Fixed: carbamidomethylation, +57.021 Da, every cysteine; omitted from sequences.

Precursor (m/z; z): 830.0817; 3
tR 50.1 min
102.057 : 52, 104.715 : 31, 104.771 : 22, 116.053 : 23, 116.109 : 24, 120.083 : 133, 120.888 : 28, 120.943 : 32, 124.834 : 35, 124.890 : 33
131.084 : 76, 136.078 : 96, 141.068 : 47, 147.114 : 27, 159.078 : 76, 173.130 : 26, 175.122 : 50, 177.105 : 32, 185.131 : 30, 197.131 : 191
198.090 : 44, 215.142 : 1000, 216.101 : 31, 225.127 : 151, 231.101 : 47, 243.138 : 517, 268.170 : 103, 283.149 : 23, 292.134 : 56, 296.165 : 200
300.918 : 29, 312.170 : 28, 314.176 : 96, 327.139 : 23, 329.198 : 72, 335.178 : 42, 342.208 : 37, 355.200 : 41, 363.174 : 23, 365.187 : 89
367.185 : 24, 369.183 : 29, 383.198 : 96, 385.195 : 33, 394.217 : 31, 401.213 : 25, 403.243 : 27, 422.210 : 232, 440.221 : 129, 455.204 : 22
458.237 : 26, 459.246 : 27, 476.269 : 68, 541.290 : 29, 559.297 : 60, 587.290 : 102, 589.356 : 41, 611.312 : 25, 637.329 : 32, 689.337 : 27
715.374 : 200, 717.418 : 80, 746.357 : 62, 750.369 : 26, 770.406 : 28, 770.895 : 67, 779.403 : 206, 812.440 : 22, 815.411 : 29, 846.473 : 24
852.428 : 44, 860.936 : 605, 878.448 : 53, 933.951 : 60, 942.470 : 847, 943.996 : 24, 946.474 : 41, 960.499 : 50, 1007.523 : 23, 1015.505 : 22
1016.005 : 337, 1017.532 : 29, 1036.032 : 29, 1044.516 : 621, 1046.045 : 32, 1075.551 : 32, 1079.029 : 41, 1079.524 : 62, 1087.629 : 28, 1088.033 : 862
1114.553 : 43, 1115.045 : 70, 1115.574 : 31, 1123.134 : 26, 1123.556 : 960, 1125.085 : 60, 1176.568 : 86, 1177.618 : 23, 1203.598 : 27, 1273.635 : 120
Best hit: ELASGFYYQRPSENEQLFGPR (almost certain, 99%)
Mods: none
Formula: C112H162N30O35
Calculated mass: 2487.1819 Da
Intensity explained: 79%
Bonds covered: 15 of 20
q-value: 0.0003
Protein's organism: Brochothrix thermosphacta
Residues whose order the peaks leave open: E1-L2, P11-E13, N14-E15, G19-P20
Peak labels: a2 (215.142) | y19^2 (1123.556) | y18^2 (1088.033) | y15^2 (942.470) | y17^2 (1044.516) | y14^2 (860.936) | b2 (243.138) | y16^2 (1016.005) | y13^2 (779.403) | b3-H2O (296.165) | y12^2 (715.374) | b2-H2O (225.127) | Imm-F (120.083) | b5-H2O (440.221) | y11 (1273.635) | b6-H2O (587.290) | b4-H2O (383.198) | Imm-Y (136.078) | b3 (314.176) | y6 (717.418) | AS-CO internal (131.084) | AS internal (159.078) | y3 (329.198) | y19-NH3^2 (1115.045) | y4 (476.269) | y13-NH3^2 (770.895) | y18-NH3^2 (1079.524) | y15-NH3^2 (933.951) | YQ internal (292.134) | a1 (102.057) | y1 (175.122) | y8 (960.499) | AS-H2O internal (141.068) | ASG-H2O internal (198.090) | y14-NH3^2 (852.428) | y19-H2O^2 (1114.553) | y18-H2O^2 (1079.029) | y5 (589.356) | ASG internal (216.101) | LA internal (185.131) | y13-H2O^2 (770.406) | y3-NH3 (312.170) | y4-NH3 (459.246) | b4 (401.213) | ASGF internal (363.174) | YY internal (327.139)

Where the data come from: Sample conditions: material: bacterial cells; medium: meat simulation medium; time: exponential growth phase. The proteins underwent trypsin digestion. The mass spectrometer used was Q Exactive HF-X, with HCD as the fragmentation method.